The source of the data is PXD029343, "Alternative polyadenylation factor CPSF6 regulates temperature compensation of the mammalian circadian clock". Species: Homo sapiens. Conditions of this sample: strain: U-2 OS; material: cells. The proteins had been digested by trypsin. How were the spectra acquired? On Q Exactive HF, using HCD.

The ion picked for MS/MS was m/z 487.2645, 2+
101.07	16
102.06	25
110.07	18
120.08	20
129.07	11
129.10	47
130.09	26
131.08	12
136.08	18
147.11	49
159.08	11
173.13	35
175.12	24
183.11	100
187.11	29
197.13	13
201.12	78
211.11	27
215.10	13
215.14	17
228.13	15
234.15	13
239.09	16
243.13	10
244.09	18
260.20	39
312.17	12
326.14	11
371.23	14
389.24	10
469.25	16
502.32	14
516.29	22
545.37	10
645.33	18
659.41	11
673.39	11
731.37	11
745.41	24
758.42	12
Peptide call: EVDQIELK - 99%
Chemical formula: C42H72N10O16
Precursor error: +1.7 ppm
Bonds covered: 5 of 7
Protein match: Exocyst complex component 1 (EXOC1, Q9NV70)
Residues: 227-234
Organism: Homo sapiens
Neutral mass: 972.514 Da
Residues the ladder does not order: E1-V2, D3-Q4
Ions assigned: 201.12: a2, 147.11: y1, 129.10: y1-H2O, 260.20: y2, 211.11: b2-H2O, 130.09: y1-NH3, 102.06: a1, 745.41: y6, 101.07: immonium Q, 371.23: y3-H2O, 502.32: y4, 326.14: b3-H2O, 389.24: y3